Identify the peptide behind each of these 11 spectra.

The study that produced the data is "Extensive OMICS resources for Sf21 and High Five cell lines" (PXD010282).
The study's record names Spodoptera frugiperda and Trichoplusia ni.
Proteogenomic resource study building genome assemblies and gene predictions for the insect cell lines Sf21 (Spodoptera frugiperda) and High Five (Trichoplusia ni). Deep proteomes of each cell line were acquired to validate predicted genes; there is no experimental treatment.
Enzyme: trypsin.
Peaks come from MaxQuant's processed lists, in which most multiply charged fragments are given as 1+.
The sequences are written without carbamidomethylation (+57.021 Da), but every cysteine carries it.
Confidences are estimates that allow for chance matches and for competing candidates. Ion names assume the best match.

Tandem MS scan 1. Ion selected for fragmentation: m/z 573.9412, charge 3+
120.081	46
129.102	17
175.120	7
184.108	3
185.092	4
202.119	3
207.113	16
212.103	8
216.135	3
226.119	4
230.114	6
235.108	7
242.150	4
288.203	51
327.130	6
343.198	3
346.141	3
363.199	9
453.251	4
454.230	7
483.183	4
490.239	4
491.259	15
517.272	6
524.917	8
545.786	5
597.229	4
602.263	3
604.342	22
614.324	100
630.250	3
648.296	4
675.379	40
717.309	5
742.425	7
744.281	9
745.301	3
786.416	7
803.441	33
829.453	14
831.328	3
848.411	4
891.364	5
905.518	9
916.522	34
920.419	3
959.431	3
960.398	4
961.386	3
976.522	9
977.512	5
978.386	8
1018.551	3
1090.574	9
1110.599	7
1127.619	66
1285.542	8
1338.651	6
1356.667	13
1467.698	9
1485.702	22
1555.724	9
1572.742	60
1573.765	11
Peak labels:
imm(F): 120.081
y1: 175.120
internal-PN-CO: 184.108
y3^2+: 202.119
a2: 207.113
internal-PN: 212.103
internal-SK: 216.135
b2: 235.108
y2: 288.203
internal-PND: 327.130
b3-H2O: 346.141
y6-NH3^2+: 363.199
internal-SEEH: 483.183
y4: 517.272
y13^3+: 524.917
y9^2+: 545.786
y5: 614.324
b5: 630.250
y6: 742.425
y7: 829.453
b7: 891.364
b8-H2O: 960.398
y8: 976.522
b8: 978.386
y9: 1090.574
y11-H2O: 1338.651
y11: 1356.667
y12-H2O: 1467.698
y12: 1485.702
y13-NH3: 1555.724
y13: 1572.742
What it could be:
1. FSEEHNFSKPNDLR [firm, 99%]
Molecular formula: C75H110N22O25
Monoisotopic mass: 1718.8012 Da
Precursor error: +0.3 ppm

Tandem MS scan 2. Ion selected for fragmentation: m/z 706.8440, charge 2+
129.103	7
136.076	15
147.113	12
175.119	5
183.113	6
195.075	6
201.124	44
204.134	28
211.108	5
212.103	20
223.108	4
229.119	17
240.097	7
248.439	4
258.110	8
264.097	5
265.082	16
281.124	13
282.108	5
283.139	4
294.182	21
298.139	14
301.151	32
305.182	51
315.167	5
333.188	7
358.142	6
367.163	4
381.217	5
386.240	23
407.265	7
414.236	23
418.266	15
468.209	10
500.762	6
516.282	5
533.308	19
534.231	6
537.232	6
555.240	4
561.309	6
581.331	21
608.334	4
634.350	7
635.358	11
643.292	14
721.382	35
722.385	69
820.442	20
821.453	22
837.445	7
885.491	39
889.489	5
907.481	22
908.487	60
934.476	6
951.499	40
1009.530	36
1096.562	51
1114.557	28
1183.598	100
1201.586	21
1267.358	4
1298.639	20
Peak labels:
y1-H2O: 129.103
imm(Y): 136.076
y1: 147.113
b2-NH3: 195.075
y2: 204.134
b2: 212.103
b3-H2O: 281.124
b3-NH3: 282.108
y3: 305.182
y4: 418.266
internal-YNQQ: 534.231
y5: 581.331
y7: 837.445
y8: 951.499
y9: 1114.557
y10: 1201.586
y11: 1298.639
What it could be:
1. NPSYNQQYITGK [firm, 99%]
Molecular formula: C62H93N17O21
Monoisotopic mass: 1411.6732 Da
Precursor error: +0.2 ppm

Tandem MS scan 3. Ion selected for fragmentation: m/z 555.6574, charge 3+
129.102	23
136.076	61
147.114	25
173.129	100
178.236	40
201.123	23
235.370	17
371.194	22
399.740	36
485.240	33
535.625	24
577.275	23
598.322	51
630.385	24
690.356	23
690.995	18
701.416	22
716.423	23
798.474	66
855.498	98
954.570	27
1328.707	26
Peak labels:
y1-H2O: 129.102
y1: 147.114
internal-EIQ: 371.194
y7^2+: 399.740
b4: 485.240
b5: 598.322
y5: 630.385
y6: 701.416
y7: 798.474
y8: 855.498
y9: 954.570
What it could be:
1. NEIQLLVGPALELQK [firm, 99%]
Molecular formula: C75H129N19O23
Monoisotopic mass: 1663.9509 Da
Precursor error: -0.3 ppm

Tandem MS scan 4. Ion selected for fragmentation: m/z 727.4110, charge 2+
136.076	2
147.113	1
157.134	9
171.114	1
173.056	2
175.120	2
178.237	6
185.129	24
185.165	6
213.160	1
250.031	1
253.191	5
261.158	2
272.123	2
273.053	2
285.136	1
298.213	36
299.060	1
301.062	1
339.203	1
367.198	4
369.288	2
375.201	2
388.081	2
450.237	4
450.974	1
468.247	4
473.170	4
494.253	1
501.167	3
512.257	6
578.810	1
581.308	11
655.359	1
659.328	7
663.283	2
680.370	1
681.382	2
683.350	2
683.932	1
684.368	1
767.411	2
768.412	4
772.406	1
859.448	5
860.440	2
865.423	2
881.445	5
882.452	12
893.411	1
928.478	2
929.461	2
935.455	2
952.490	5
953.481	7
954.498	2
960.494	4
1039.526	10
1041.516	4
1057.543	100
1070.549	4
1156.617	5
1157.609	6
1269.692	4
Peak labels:
y1: 147.113
a2: 157.134
b2: 185.129
internal-IV-CO: 185.165
internal-IV: 213.160
y2: 261.158
internal-FH: 285.136
b3: 298.213
y3: 375.201
y4: 512.257
y10^2+: 578.810
y5: 659.328
internal-PTSIFH: 683.350
y6: 772.406
y7: 859.448
y8: 960.494
y9-H2O: 1039.526
y9: 1057.543
y10: 1156.617
y11: 1269.692
What it could be:
1. AIIVPTSIFHNNK [firm, 99%]
Molecular formula: C67H108N18O18
Monoisotopic mass: 1452.8089 Da
Precursor error: -1.0 ppm

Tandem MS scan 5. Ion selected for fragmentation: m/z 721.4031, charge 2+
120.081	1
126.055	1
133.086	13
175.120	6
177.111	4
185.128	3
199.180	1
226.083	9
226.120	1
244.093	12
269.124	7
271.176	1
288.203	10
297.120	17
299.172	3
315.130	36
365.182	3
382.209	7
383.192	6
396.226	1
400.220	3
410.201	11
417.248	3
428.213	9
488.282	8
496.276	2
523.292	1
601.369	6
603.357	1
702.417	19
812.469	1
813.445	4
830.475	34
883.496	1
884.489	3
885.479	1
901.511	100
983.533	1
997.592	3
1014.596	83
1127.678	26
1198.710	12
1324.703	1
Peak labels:
y1: 175.120
internal-AL: 185.128
b2-H2O: 226.083
b2: 244.093
y2-NH3: 271.176
y2: 288.203
b3-H2O: 297.120
internal-NAL: 299.172
b3: 315.130
y3-NH3: 400.220
b4-H2O: 410.201
y3: 417.248
b4: 428.213
y4: 488.282
b5-H2O: 523.292
y5: 601.369
y6: 702.417
y7-H2O: 812.469
y7-NH3: 813.445
y7: 830.475
y8-H2O: 883.496
y8-NH3: 884.489
y8: 901.511
y9: 1014.596
y10: 1127.678
y11: 1198.710
What it could be:
1. ENALLAQTIAELR [firm, 99%]
Molecular formula: C62H108N18O21
Monoisotopic mass: 1440.7936 Da
Precursor error: -1.4 ppm

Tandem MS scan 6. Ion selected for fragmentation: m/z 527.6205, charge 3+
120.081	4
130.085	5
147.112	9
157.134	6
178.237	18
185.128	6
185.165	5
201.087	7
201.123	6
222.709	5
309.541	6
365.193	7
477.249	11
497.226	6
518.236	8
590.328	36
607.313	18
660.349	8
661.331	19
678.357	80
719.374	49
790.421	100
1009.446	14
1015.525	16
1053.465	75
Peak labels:
y1-NH3: 130.085
y1: 147.112
internal-AL-CO: 157.134
internal-AL: 185.128
internal-EA: 201.087
b3: 365.193
y4: 477.249
y5: 590.328
b5: 607.313
b6-H2O: 660.349
b6-NH3: 661.331
b6: 678.357
y6: 719.374
What it could be:
1. QHVIEALAELCAVK [firm, 99%]
Molecular formula: C69H117N19O21S
Monoisotopic mass: 1579.8392 Da
Precursor error: +0.3 ppm

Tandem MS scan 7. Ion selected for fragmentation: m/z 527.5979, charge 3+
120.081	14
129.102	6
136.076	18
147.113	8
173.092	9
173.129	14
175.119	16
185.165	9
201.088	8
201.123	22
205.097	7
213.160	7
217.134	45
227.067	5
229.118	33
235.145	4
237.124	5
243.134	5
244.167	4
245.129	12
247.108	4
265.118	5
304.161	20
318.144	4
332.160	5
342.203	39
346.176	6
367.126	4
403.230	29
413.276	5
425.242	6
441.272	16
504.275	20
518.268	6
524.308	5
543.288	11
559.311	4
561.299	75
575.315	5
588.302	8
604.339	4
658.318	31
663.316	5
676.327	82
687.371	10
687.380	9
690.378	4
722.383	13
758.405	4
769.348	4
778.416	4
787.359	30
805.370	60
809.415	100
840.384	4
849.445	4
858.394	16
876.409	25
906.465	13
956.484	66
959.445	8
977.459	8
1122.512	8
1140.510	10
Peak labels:
imm(Y): 136.076
internal-TA: 173.092
y1: 175.119
internal-LV-CO: 185.165
internal-AE: 201.088
a2: 201.123
internal-LV: 213.160
b2: 229.118
internal-YT-CO: 237.124
internal-EL: 243.134
internal-YT-H2O: 247.108
internal-YT: 265.118
y2: 304.161
b3: 342.203
y3: 403.230
a4: 413.276
b4: 441.272
y4: 504.275
y5-H2O: 543.288
y5: 561.299
b5: 604.339
y6-H2O: 658.318
y6: 676.327
b6-H2O: 687.371
b7-H2O: 758.405
y7-H2O: 787.359
y7: 805.370
y8-H2O: 858.394
y8: 876.409
y9-H2O: 959.445
y9: 977.459
y10-H2O: 1122.512
y10: 1140.510
What it could be:
1. VELVYTAEDGTVER [firm, 99%]
Molecular formula: C68H109N17O26
Monoisotopic mass: 1579.7730 Da
Precursor error: -0.7 ppm

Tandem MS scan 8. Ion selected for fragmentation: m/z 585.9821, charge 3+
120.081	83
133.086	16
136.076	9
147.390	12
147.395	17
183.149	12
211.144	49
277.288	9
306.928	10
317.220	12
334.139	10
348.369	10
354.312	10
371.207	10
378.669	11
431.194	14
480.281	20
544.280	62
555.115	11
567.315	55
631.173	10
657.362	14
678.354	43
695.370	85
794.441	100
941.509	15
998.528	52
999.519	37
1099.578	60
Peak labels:
imm(F): 120.081
imm(Y): 136.076
internal-PL-CO: 183.149
internal-PL: 211.144
y3: 317.220
b3: 334.139
b4: 431.194
y4: 480.281
b5: 544.280
y5: 567.315
b6: 657.362
y6-NH3: 678.354
y6: 695.370
y7: 794.441
y8: 941.509
y9: 998.528
y10: 1099.578
What it could be:
1. FGEPLITGFVQSYGLK [firm, 99%]
Molecular formula: C84H126N18O23
Monoisotopic mass: 1754.9243 Da
Precursor error: +0.1 ppm

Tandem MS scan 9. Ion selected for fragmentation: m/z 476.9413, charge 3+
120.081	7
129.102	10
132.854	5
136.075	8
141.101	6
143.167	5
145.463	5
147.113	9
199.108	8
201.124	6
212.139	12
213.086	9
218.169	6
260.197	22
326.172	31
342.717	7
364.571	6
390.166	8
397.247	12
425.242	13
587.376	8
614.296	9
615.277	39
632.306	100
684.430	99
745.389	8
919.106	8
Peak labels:
y1-H2O: 129.102
imm(Y): 136.075
y1: 147.113
internal-PD: 213.086
y2: 260.197
internal-LPD: 326.172
y6^2+: 342.717
internal-PYE: 390.166
internal-PDLV: 425.242
y5: 587.376
b5-H2O: 614.296
b5-NH3: 615.277
b5: 632.306
y6: 684.430
b6: 745.389
What it could be:
1. KPYENLPDLVLK [good, 90%]
Molecular formula: C67H109N15O19
Monoisotopic mass: 1427.8024 Da
Precursor error: -0.2 ppm

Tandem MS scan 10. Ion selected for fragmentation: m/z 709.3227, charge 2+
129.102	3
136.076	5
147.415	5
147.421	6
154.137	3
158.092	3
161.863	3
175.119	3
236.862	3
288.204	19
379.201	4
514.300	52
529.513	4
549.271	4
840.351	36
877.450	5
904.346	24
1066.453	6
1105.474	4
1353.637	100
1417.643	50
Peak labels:
y1-NH3: 158.092
y1: 175.119
y2: 288.204
y4: 514.300
b7-CH4SO: 840.351
b7: 904.346
parent: 1417.643
What it could be:
1. (ac)-VDM(ox)DRNDPELR [good, 90%]
Molecular formula: C56H92N18O23S
Monoisotopic mass: 1416.6303 Da
Precursor error: +0.4 ppm

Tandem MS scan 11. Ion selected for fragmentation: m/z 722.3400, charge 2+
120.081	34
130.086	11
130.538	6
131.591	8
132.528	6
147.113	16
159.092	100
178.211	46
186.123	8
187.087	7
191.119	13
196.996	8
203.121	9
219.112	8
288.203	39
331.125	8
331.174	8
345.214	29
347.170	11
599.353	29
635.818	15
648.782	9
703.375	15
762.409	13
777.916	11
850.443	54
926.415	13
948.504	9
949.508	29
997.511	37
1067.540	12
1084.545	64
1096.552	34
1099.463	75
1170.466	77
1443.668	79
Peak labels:
imm(F): 120.081
y1-NH3: 130.086
y1: 147.113
imm(W): 159.092
y3: 345.214
y10^2+: 635.818
y6: 703.375
y7: 850.443
y8: 997.511
y9: 1084.545
b8: 1099.463
parent: 1443.668
What it could be:
1. (ac)-MWSFFSRDPTK [firm, 99%]
Molecular formula: C67H94N16O18S
Monoisotopic mass: 1442.6653 Da
Precursor error: +0.1 ppm